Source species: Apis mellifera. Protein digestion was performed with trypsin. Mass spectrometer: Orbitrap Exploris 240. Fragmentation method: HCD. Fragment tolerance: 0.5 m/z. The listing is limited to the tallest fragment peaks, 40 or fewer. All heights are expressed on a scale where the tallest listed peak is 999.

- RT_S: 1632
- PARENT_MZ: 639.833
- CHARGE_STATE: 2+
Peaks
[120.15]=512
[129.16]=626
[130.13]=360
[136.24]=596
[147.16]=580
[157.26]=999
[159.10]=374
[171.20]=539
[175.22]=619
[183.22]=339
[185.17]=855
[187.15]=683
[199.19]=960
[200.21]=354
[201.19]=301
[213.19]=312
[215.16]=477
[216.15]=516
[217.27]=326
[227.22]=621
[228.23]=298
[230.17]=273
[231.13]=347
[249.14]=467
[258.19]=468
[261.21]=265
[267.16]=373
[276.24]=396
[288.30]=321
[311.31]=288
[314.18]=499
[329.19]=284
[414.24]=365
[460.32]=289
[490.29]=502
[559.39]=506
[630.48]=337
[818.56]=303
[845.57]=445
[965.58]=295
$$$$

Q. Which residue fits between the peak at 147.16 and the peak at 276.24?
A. The gap comes to 129.08. The residue that fits is glutamate (E), residue mass 129.04.

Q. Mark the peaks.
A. {"120.15": "imm(F)", "129.16": "y1-H2O", "147.16": "y1", "157.26": "a2", "185.17": "b2", "276.24": "y2", "314.18": "b3", "490.29": "y4", "818.56": "y7", "965.58": "y8"}

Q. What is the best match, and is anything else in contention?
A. SPEFTNITIEK
Reliability: very strong

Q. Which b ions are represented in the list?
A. b2 and b3.

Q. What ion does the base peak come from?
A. Ion: a2. m/z: 157.26. Corresponds to the first 2 residues (SP), charge 1+, minus CO.

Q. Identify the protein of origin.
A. oligopeptidase A (412154, A0A7M7TFB1), residues 56 to 66.